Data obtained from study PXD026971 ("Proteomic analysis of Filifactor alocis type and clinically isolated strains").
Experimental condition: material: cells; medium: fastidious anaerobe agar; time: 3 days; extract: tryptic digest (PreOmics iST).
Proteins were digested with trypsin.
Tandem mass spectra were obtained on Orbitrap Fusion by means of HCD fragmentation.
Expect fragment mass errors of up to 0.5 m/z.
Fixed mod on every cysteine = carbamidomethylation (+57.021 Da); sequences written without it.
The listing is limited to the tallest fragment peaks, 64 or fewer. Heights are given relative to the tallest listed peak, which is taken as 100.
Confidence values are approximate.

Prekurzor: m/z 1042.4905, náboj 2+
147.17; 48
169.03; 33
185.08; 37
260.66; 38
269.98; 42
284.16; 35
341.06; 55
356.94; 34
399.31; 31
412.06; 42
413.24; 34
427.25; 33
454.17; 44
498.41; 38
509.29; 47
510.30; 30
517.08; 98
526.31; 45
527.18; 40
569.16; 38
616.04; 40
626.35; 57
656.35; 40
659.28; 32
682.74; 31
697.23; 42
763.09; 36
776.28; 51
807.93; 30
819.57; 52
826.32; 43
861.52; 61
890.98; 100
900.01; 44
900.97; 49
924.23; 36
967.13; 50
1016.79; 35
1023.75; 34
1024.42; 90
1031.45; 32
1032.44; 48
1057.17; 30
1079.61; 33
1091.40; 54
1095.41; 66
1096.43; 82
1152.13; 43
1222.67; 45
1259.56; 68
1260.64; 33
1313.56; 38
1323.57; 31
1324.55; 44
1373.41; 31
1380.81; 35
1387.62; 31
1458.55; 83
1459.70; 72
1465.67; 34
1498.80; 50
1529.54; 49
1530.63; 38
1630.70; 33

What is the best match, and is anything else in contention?
AVDPATAAEYAYQM[Oxidation]YYLK (very high, 99%)

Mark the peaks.
y1 147.17, b5 454.17, b7 626.35, b8 697.23, b9 826.32, y6 861.52, y15^2+ 900.01, y7 1024.42, y8 1095.41, y10 1387.62, y11 1458.55, y11 iso1 1459.70, b14 1498.80, y12 1529.54, y12 iso1 1530.63, y13 1630.70

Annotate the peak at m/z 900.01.
What appears at m/z 900.01 is y15^2+, namely the last 15 residues (PATAAEYAYQMYYLK), charge 2+.

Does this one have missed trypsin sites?
None were missed.

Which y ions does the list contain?
y1, y6, y7, y8, y10, y11, y12, y13 and y15.